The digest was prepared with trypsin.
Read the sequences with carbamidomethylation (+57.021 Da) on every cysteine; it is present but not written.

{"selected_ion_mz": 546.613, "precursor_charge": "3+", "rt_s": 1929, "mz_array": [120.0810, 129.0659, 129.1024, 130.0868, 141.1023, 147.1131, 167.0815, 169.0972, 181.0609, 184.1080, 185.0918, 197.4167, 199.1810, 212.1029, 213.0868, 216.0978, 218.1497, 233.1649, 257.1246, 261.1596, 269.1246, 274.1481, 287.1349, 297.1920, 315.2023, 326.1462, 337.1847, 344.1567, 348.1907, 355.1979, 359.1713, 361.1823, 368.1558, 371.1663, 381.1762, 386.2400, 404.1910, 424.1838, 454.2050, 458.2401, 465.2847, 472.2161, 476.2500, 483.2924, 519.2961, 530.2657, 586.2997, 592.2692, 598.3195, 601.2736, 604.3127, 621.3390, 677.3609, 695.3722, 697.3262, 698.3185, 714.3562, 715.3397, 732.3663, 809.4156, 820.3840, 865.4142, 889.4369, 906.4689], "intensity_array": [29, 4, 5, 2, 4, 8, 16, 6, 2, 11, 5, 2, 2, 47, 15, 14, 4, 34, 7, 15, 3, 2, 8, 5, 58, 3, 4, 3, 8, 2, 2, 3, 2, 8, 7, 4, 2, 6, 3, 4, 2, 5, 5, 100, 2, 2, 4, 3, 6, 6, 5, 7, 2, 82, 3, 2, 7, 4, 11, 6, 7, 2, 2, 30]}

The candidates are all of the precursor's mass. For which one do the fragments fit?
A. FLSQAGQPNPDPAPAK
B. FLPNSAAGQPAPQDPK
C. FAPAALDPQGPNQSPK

Option A, FLSQAGQPNPDPAPAK. b and y ions matched in the spectrum: 14 for A, 2 for B and 2 for C.

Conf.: near certain
Fragment assignments:
  120.0810 imm(F)
  129.0659 int(AG)
  129.1024 y(1)-H2O
  130.0868 y(1)-NH3
  141.1023 int(PA-CO)
  147.1131 y(1)
  169.0972 int(PA)
  184.1080 int(PN-CO)
  185.0918 int(PD-CO)
  212.1029 int(PN)
  213.0868 int(PD)
  216.0978 int(SQ)
  218.1497 y(2)
  233.1649 a(2)
  257.1246 int(QAG)
  261.1596 b(2)
  269.1246 int(SQA-H2O)
  287.1349 int(SQA)
  297.1920 y(3)-H2O
  315.2023 y(3)
  337.1847 int(PAPA)
  344.1567 int(SQAG)
  348.1907 b(3)
  381.1762 int(PDPA)
  386.2400 y(4)
  424.1838 int(PNPD)
  458.2401 b(4)-H2O
  476.2500 b(4)
  483.2924 y(5)
  530.2657 b(5)-NH3
  586.2997 b(6)-H2O
  592.2692 int(PNPDPA)
  598.3195 y(6)
  604.3127 b(6)
  677.3609 y(7)-H2O
  695.3722 y(7)
  714.3562 b(7)-H2O
  715.3397 b(7)-NH3
  732.3663 b(7)
  809.4156 y(8)
  889.4369 y(9)-NH3
  906.4689 y(9)